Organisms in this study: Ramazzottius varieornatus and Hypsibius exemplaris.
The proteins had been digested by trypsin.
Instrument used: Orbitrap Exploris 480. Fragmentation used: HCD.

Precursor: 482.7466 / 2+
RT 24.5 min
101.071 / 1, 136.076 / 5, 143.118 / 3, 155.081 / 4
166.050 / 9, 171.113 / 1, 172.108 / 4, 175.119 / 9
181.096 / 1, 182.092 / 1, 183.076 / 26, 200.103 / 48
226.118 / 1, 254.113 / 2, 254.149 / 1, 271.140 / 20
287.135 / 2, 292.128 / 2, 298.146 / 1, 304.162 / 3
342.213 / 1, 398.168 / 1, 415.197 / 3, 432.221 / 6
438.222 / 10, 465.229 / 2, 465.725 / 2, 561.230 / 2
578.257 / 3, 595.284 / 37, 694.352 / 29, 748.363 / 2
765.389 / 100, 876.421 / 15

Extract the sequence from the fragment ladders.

Since the precursor at m/z 482.7466 has charge 2+, its neutral mass is 963.479 Da.

y series from the C-terminal end, starting value H2O + H+ (19.018):
y1 175.119: +156.101 = R
y2 304.162: +129.043 = E
y3 432.221: +128.059 = Q
y4 595.284: +163.063 = Y
y5 694.352: +99.068 = V
y6 765.389: +71.037 = A
Mass difference, last y ion to MH+: 199.10 = possibly A + Q

b ladder from the N-terminus, baseline proton = 1.007:
b2 200.103: +199.096 = possibly A + Q
b3 271.140: +71.037 = A

Combined: {199.096}AVYQER. These steps give only the mass of each gap.

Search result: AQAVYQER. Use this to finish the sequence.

199.096 = AQ (calculated 199.096)
Whole peptide: calculated 963.477 Da, measured 963.479.

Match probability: 99%
Peak annotations: 101.071 (Q immonium) | 136.076 (Y immonium) | 143.118 (int(AV-CO)) | 171.113 (int(AV)) | 172.108 (a2) | 175.119 (y1) | 182.092 (b2-H2O) | 183.076 (b2-NH3) | 200.103 (b2) | 254.113 (b3-NH3) | 271.140 (b3) | 287.135 (y2-NH3) | 292.128 (int(YQ)) | 298.146 (y4^2) | 304.162 (y2) | 415.197 (y3-NH3) | 432.221 (y3) | 438.222 (y7-H2O^2) | 578.257 (y4-NH3) | 595.284 (y4) | 694.352 (y5) | 748.363 (y6-NH3) | 765.389 (y6) | 876.421 (y7-NH3)